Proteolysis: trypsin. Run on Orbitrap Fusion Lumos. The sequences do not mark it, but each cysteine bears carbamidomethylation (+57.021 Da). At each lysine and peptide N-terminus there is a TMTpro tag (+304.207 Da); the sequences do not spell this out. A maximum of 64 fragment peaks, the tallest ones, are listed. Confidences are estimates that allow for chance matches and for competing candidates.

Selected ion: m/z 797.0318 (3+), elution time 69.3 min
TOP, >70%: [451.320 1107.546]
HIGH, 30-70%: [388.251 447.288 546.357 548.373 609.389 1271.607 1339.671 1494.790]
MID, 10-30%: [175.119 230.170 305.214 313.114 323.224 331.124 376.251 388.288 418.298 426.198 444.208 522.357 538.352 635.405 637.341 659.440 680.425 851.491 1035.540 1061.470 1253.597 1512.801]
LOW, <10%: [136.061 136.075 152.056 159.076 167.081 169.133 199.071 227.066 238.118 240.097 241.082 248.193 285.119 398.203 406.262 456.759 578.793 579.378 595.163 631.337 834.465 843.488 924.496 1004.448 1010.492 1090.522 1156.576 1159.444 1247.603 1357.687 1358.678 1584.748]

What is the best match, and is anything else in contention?
1) AAVLS(ph)DS(ph)EDDAGNASAK (0.99)

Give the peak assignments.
{"intact tag": 305.214, "b1": 376.251, "b2": 447.288, "y1": 451.320, "y2": 522.357, "b3": 546.357, "y3": 609.389, "b4": 659.440, "y4": 680.425, "y6-NH3": 834.465, "b6-H3PO4": 843.488, "y6": 851.491, "b7-H3PO4": 1010.492}

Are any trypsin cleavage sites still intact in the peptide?
None present.

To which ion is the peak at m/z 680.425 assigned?
The ion y4 gives the peak at m/z 680.425; it corresponds to the last 4 residues (ASAK), charge 1+.